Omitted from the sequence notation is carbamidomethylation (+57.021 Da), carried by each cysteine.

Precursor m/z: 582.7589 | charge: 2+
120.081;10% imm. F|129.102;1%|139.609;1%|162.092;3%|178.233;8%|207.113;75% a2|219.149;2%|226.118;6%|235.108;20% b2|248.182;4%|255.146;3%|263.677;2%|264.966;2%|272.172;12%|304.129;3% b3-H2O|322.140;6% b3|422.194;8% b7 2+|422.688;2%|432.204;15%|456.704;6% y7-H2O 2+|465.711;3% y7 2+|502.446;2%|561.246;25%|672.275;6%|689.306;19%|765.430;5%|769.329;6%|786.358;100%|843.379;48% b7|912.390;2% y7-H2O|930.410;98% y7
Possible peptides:
#1 SFSRSYDM[Oxidation]R, very likely, 90%
PTMs: oxidation on M8 | Formula: C48H73N15O17S | Theoretical neutral mass: 1163.5030 Da | Precursor mass error: +0.2 ppm | Explained intensity: 55% | Measured neutral mass: 1163.503 Da | Stretches of unproven order: S1-F2, R4-D7, M8-R9

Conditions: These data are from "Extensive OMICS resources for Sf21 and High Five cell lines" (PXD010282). Species listed for the study: Spodoptera frugiperda and Trichoplusia ni. Sample details: strain: High Five; material: cells; extract: tryptic peptides, high pH reversed-phase prefractionated; method: MaxQuant Andromeda peak list, HCD FTMS. Protein cleavage by trypsin. Note that fragments of known charge are reported as if singly charged.